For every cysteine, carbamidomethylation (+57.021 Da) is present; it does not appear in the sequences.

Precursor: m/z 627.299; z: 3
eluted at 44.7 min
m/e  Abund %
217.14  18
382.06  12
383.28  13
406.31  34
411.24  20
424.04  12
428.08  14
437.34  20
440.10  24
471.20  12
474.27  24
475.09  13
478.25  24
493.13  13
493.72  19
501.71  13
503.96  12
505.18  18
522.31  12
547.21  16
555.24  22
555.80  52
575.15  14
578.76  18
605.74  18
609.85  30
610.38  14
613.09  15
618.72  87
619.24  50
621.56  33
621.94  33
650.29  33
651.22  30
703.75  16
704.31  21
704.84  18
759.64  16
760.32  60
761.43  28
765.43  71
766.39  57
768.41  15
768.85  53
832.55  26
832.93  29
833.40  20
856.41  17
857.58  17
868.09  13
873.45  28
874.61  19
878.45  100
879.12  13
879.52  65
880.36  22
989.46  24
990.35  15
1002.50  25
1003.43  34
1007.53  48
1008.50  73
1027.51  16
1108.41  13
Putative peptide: TDKETANIELDEDMKK (confident)
Modified residues: none
Monoisotopic mass: 1878.8881 Da
Matched intensity: 40%
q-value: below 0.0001
From protein: YABBY protein C-terminal domain-containing protein (AB1Y20_002657, A0AB34J975)
Taxon: Prymnesium parvum
Measured neutral mass: 1878.875 Da
Interpreted peaks:
* 217.14 = b(2)
* 383.28 = y(6)^2
* 406.31 = y(3)
* 437.34 = b(8)^2
* 474.27 = b(4)
* 501.71 = b(9)^2
* 621.56 = p-H2O^3
* 650.29 = y(5)
* 703.75 = y(12)^2
* 760.32 = b(7)
* 761.43 = b(7) iso1
* 765.43 = y(6)
* 768.85 = y(13)^2
* 832.55 = y(14)^2
* 873.45 = b(8)
* 874.61 = b(8) iso1
* 878.45 = y(7)
* 989.46 = y(8)-H2O
* 990.35 = y(8)-H2O iso1
* 1002.50 = b(9)
* 1007.53 = y(8)

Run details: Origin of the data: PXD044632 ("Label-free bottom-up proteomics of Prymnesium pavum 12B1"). Organism: Prymnesium parvum. Digestion enzyme: trypsin. The instrument was Orbitrap Fusion, and the fragmentation method was CID. Fragments were measured at unit resolution, so match them within 0.5 m/z.